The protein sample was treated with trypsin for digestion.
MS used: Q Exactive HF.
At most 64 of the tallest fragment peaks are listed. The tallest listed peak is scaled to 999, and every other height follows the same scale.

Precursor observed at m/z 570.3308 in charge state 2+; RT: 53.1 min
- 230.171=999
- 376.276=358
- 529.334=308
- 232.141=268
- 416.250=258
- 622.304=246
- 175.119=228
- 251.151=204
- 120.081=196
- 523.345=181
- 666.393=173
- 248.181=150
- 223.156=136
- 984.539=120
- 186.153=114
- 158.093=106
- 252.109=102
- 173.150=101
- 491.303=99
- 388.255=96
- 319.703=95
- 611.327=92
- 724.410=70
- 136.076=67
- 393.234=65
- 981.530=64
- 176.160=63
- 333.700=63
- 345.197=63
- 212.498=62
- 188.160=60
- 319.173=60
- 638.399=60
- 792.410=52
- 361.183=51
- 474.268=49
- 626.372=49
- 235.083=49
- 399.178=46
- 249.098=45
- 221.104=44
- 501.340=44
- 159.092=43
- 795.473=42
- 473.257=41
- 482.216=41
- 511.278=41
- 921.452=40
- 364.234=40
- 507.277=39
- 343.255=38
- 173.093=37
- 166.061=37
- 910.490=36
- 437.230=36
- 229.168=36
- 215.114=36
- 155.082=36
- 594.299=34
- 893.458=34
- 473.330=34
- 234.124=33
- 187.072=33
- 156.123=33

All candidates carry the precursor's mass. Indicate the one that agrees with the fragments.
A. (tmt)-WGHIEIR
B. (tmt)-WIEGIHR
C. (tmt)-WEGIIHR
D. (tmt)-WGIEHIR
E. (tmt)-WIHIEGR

(tmt)-WIHIEGR, labeled E. Matches among the b and y ions: 3 for A, 5 for B, 3 for C, 3 for D and 9 for E.

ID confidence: almost certain
Identified fragments: 158.093: y1-NH3; 159.092: immonium W; 175.119: y1; 215.114: y2-NH3; 230.171: whole tag; 232.141: y2; 361.183: y3; 364.234: internal IHI; 388.255: a1; 416.250: b1; 474.268: y4; 501.340: a2; 529.334: b2; 594.299: y5-NH3; 611.327: y5; 638.399: a3; 666.393: b3; 724.410: y6